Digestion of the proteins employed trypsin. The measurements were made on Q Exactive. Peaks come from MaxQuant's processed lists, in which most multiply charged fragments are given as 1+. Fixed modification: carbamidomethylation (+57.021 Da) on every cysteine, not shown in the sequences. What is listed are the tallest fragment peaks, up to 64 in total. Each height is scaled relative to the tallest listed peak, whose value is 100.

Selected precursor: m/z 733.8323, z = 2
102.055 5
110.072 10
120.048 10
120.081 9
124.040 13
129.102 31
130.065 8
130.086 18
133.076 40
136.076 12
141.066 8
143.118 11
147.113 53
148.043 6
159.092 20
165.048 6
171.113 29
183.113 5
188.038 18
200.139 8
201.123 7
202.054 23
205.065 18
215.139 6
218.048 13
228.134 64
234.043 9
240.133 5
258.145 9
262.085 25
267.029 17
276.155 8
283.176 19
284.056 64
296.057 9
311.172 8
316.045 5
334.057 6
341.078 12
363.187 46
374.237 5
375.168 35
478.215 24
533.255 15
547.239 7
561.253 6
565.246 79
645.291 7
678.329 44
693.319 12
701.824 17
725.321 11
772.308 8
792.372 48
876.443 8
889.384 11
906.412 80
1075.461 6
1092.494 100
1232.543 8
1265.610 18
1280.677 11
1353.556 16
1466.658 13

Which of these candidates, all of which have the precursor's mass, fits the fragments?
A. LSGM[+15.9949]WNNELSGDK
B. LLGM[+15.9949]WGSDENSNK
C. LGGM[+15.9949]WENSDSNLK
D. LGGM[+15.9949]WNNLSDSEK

Which one? D, LGGM[+15.9949]WNNLSDSEK.

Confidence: firm
What each peak is:
| m/z | ion |
|---|---|
| 147.113 | y1 |
| 276.155 | y2 |
| 363.187 | y3 |
| 478.215 | y4 |
| 565.246 | y5 |
| 678.329 | y6 |
| 792.372 | y7 |
| 906.412 | y8 |
| 1092.494 | y9 |
| 171.113 | b2 |
| 228.134 | b3 |
| 375.168 | b4 |
| 561.253 | b5 |
| 129.102 | y1-H2O |
| 130.086 | y1-NH3 |
| 258.145 | y2-H2O |
| 547.239 | y5-H2O |
| 889.384 | y8-NH3 |
| 1075.461 | y9-NH3 |
| 311.172 | b4-CH4SO |
| 772.308 | b7-NH3 |
| 143.118 | a2 |
| 200.139 | a3 |
| 533.255 | a5 |
| 725.321 | precursor-NH3^2 |
| 1466.658 | precursor |
| 183.113 | internal-LS-H2O |
| 201.123 | internal-LS |
| 205.065 | internal-GM[+15.9949] |
| 262.085 | internal-GGM[+15.9949] |
| 102.055 | immonium E |
| 159.092 | immonium W |